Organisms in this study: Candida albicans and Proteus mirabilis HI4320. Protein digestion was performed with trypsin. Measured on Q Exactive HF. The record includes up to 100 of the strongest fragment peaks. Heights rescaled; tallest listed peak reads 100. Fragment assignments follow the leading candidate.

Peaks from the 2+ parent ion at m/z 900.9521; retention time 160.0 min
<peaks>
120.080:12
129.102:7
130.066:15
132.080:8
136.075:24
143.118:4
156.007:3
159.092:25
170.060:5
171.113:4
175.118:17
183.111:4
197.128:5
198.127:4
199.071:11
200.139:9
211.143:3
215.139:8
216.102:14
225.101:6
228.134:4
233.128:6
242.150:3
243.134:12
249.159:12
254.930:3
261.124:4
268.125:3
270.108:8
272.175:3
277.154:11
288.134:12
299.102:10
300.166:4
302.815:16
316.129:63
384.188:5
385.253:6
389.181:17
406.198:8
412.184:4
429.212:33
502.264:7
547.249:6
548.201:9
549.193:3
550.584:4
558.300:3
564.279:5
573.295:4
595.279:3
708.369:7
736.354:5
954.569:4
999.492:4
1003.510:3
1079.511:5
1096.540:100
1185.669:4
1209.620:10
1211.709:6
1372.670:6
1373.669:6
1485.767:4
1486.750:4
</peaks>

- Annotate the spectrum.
  m/z 175.118: y1
m/z 595.279: y5
m/z 708.369: y6
m/z 999.492: y8
m/z 1096.540: y9
m/z 1209.620: y10
m/z 1372.670: y11
m/z 1485.767: y12
m/z 316.129: b2
m/z 429.212: b3
m/z 1079.511: y9-NH3
m/z 288.134: a2
m/z 211.143: int. IP
m/z 215.139: int. EL-CO
m/z 233.128: int. PY-CO
m/z 242.150: int. QL
m/z 243.134: int. EL
m/z 249.159: int. LY-CO
m/z 261.124: int. PY
m/z 277.154: int. LY
m/z 389.181: int. PYQ
m/z 406.198: int. ELY
m/z 502.264: int. IPYQ
m/z 136.075: imm(Y)
m/z 159.092: imm(W)
m/z 1373.669: y11 13C

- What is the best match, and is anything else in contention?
  WELYIPYQLAYGER
Estimated probability: 99%

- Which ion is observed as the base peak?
  The peak at m/z 1096.540 belongs to y9, i.e. the last 9 residues (PYQLAYGER), charge 1+.

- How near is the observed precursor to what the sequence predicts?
  Calculated m/z: 900.9514; error: +0.8 ppm.

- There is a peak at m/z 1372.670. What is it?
  At m/z 1372.670: y11, corresponding to the last 11 residues (YIPYQLAYGER), charge 1+.